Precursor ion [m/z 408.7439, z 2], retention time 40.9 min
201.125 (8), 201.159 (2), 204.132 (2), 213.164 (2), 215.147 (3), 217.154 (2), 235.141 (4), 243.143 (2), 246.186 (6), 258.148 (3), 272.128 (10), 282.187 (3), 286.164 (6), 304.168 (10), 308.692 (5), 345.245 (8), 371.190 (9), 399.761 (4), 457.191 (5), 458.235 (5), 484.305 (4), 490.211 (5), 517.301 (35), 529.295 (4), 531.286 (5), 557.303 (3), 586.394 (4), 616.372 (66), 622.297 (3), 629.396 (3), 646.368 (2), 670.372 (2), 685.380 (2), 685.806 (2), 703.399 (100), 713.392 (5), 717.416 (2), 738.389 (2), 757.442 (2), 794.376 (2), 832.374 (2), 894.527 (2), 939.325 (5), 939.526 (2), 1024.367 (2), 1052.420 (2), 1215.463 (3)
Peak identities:
mz,ion
246.186,y2 +VK
345.245,y3 +V
517.301,y5 +GD
616.372,y6 +V
308.692,y6^2+
703.399,y7 +S
201.125,b2 +LS
670.372,b7
685.380,y7-H2O
282.187,b3-H2O
272.128,internal-VGD
Top hit: LSVGDVVK (prob. 98%)
PTMs: none
Precursor error: -2.5 ppm
Matched intensity: 67%
Precursor neutral mass: 815.473 Da

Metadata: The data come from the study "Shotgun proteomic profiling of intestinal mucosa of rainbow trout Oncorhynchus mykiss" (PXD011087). The sample originates from Oncorhynchus mykiss. Rainbow trout were bath-exposed to Yersinia ruckeri biotype 1 (CSF007-82) or biotype 2 (A7959-11), or mock-exposed to sterile broth, and the posterior intestinal mucosa was sampled to profile proteome changes. Pools of three fish form three biological replicates per group; these runs are the information-dependent acquisition runs at 3 days post exposure. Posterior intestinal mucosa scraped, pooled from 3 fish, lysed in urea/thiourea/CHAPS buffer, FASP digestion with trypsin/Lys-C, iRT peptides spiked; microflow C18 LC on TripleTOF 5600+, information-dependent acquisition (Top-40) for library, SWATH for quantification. Conditions of this sample: material: posterior intestinal mucosa; treatment: Yersinia ruckeri biotype 2 (A7959-11) bath exposure; time: 3 days post exposure; extract: FASP tryptic digest. The peptides result from digestion with trypsin. Measured on TripleTOF 5600.